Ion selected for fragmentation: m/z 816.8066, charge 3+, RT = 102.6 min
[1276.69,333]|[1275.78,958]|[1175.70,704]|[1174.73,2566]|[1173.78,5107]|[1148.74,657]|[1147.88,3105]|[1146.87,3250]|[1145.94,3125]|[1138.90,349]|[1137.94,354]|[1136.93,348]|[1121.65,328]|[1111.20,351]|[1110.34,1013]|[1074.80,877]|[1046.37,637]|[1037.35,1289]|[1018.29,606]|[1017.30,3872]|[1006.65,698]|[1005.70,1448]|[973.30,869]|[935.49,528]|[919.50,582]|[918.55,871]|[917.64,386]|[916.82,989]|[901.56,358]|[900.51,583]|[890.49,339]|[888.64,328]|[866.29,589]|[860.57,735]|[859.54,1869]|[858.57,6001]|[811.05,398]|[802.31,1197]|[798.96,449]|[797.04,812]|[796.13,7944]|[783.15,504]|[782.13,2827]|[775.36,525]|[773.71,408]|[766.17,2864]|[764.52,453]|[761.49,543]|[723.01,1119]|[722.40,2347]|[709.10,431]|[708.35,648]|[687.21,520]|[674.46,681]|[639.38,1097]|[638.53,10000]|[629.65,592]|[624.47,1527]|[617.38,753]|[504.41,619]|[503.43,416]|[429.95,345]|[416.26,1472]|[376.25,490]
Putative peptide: [TMT6plex]-ADSNTTVK[TMT6plex]PAFPSGLQK[TMT6plex] [99%]
Mods: a TMT 6/10/11-plex tag on the N-terminus, a TMT 6/10/11-plex tag on K8 and a TMT 6/10/11-plex tag on K17
Molecular formula: C101[13C]12H185N24[15N]3O32
Calculated monoisotopic mass: 2447.3993 Da
Cleavages seen: 11 of 16
From protein: Protein lin-54 homolog (LIN54, Q6MZP7)
Taxon: Homo sapiens
Observed mass: 2447.398 Da
Residues the ladder does not order: S3-T5, T6-V7, P9-A10, G14-L15
Assigned peaks: y1 (376.25), b2 (416.26), y6++ (429.95), y2 (504.41), b8++ (638.53), y4 (674.46), b10++ (722.40), y5 (761.49), y10++ (766.17), b11++ (796.13), y6 (858.57), y6 iso1 (859.54), y12++ (866.29), a7 (890.49), b7-H2O (900.51), y13++ or b14++ (916.82), b7 (918.55), b7 iso1 (919.50), b15++ (973.30), y7 (1005.70), y7 iso1 (1006.65), y15++ (1017.30), b16++ (1037.35), y16++ (1074.80), y9 (1173.78), y9 iso1 (1174.73), b8 (1275.78), b8 iso1 (1276.69)

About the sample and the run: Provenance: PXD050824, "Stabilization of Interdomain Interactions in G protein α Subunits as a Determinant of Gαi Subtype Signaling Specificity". Species: Homo sapiens. Protein cleavage by trypsin. Spectra were acquired by CID fragmentation; the instrument was Orbitrap Fusion. Expect fragment mass errors of up to 0.5 m/z.